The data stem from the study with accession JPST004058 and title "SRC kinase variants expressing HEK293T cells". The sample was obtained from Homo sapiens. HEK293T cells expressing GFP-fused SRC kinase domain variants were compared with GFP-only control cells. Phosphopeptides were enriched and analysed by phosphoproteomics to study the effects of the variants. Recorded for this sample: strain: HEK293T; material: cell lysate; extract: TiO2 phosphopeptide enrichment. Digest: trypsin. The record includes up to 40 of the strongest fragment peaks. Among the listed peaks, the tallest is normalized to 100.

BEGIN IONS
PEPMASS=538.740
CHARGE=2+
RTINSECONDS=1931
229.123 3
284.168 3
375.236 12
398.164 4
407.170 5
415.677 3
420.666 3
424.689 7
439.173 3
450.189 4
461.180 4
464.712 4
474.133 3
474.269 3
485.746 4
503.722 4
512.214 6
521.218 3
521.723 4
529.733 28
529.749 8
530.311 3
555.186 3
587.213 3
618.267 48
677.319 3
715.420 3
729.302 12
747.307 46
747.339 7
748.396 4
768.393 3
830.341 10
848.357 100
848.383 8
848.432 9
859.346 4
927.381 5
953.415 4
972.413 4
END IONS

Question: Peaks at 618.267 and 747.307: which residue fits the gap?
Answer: The separation is 129.040, consistent with glutamate (E) at residue mass 129.043.

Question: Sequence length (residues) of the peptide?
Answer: It contains 8 residues.

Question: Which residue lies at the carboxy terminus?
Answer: Residue: arginine (R).

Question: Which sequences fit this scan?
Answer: DLTEY[Phospho]LSR (0.99)

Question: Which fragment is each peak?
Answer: b2+ = 229.12; y3+ = 375.24; y6-H2O++ = 415.68; parent-H2O++ = 529.73; int(LTEY[Phospho]) = 587.21; y4+ = 618.27; y5-H2O+ = 729.30; y5+ = 747.31; y6-H2O+ = 830.34; y6+ = 848.36